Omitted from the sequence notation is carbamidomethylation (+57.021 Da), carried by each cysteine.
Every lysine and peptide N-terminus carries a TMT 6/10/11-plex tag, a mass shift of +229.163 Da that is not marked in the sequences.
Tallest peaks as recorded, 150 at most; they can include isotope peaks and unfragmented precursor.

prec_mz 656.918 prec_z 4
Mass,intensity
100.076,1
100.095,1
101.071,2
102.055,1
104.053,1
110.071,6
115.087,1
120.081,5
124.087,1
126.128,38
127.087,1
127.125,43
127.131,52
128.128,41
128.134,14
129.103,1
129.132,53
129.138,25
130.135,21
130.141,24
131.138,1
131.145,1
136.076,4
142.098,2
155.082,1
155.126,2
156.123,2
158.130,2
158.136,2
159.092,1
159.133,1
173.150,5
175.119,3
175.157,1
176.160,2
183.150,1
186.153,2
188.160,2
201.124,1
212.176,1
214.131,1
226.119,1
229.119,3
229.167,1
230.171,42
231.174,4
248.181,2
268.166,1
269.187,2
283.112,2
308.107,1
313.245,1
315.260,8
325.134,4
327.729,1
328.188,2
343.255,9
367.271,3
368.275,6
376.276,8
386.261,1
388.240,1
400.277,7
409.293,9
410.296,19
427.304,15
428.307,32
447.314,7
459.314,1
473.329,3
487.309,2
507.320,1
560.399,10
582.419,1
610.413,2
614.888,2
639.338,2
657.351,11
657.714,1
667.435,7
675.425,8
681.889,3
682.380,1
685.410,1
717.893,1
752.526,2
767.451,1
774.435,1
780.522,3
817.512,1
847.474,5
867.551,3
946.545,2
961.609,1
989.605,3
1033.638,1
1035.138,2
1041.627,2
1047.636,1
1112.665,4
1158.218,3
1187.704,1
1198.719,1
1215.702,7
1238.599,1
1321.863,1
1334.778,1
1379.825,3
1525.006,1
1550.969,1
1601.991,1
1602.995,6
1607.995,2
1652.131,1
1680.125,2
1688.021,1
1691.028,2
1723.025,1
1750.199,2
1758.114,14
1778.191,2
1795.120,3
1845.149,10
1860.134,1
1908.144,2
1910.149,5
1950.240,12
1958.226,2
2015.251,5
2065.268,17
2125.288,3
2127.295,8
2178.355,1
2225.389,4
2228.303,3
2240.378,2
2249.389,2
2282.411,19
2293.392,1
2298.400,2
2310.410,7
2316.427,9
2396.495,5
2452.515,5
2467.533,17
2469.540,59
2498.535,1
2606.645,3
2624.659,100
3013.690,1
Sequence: IGPLGLSPKKVGDDIAK, very strong, 99%
Modifications: only the fixed ones; Monoisotopic mass: 2623.6448 Da; Share of listed intensity explained: 63%; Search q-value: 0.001; Species: Homo sapiens; Observed mass: 2623.643 Da; Order taken from the database: P3-L4, P8-K9, G12-D13
Peaks accounted for:
mz,ion
2624.659,parent
129.132,reporter ion
127.131,reporter ion
127.125,reporter ion
230.171,intact tag
128.128,reporter ion
126.128,reporter ion
129.138,reporter ion
130.141,reporter ion
130.135,reporter ion
2282.411,y16
2065.268,b14
128.134,reporter ion
1758.114,y10
1950.240,b13
1845.149,y11
560.399,y3
343.255,b1
675.425,y4
376.276,y1
315.260,a1
400.277,b2
667.435,b5
447.314,y2
2015.251,y13
847.474,y6
2225.389,y15
231.174,intact tag M+1
780.522,b6
867.551,b7
1958.226,y12
946.545,y7
610.413,b4
1750.199,a11
2249.389,b16
1778.191,b11
752.526,a6
268.166,internal-GPL
582.419,a4
131.138,reporter ion
131.145,reporter ion
1321.863,b9
2178.355,b15

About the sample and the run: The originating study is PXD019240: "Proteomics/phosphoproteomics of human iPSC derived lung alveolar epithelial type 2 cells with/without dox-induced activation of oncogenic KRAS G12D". The specimen is from Homo sapiens. Sample details: strain: iPSC line with NKX2-1 GFP and SFTPC tdTomato reporters; material: iPSC-derived alveolar epithelial type 2 cells; genotype: doxycycline-inducible KRAS G12D in AAVS1; extract: whole proteome; tmt mix: doxycycline vs vehicle. The proteins were cleaved with trypsin. Instrument of acquisition: Q Exactive HF-X. Fragment peaks have been charge-reduced to 1+ wherever their charge could be determined.